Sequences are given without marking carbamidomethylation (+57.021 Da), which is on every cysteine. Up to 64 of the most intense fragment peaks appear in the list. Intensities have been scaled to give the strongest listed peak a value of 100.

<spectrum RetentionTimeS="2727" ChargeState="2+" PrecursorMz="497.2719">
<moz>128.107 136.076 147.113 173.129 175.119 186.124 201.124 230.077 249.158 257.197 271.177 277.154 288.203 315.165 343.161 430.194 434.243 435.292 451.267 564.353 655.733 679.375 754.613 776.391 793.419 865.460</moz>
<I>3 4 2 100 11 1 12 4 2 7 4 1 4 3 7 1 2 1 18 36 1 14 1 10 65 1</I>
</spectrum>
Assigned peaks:
* 175.119 = y1 +R
* 288.203 = y2 +L
* 451.267 = y3 +Y
* 564.353 = y4 +I
* 679.375 = y5 +D
* 793.419 = y6 +N
* 201.124 = b2 +SI
* 315.165 = b3 +N
* 430.194 = b4 +D
* 271.177 = y2-NH3
* 434.243 = y3-NH3
* 776.391 = y6-NH3
* 173.129 = a2
* 230.077 = internal ND
* 249.158 = internal IY-CO
* 277.154 = internal IY
* 343.161 = internal IND
* 136.076 = immonium Y
Possible peptides:
#1 SINDIYLR [near certain, 99%]
Modifications: none | Error: +0.2 ppm | Explained intensity: 94% | Cleavages seen: 6 of 7 | From protein: Uncharacterized protein (PF3D7_0811600, Q8IAV1) | Position in protein: 1083-1090 | Precursor neutral mass: 992.529 Da

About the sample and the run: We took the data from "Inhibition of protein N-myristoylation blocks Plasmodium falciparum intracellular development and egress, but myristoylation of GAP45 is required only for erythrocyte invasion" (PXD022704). Source organism: Plasmodium falciparum 3D7. The study tests how inhibiting N-myristoyltransferase with IMP-1002 during schizogony affects protein myristoylation in synchronized blood-stage Plasmodium falciparum. Parasites were metabolically labelled with the myristic acid analogue YnMyr for 11 hours (34 to 45 hours post-invasion) in the presence of IMP-1002 or DMSO. Labelled proteins were click-tagged, enriched on neutravidin and quantified label-free, with 3 biological replicates each injected 3 times. Sample details: strain: 3D7; material: schizont-stage parasites (saponin-lysed infected erythrocytes); treatment: vehicle (DMSO); time: 11 hours labelling, 34 to 45 hours post-invasion; medium: RPMI 1640 with Albumax II; extract: YnMyr-labelled proteins, neutravidin enriched. For digestion, trypsin was used. MS/MS acquired on Q Exactive.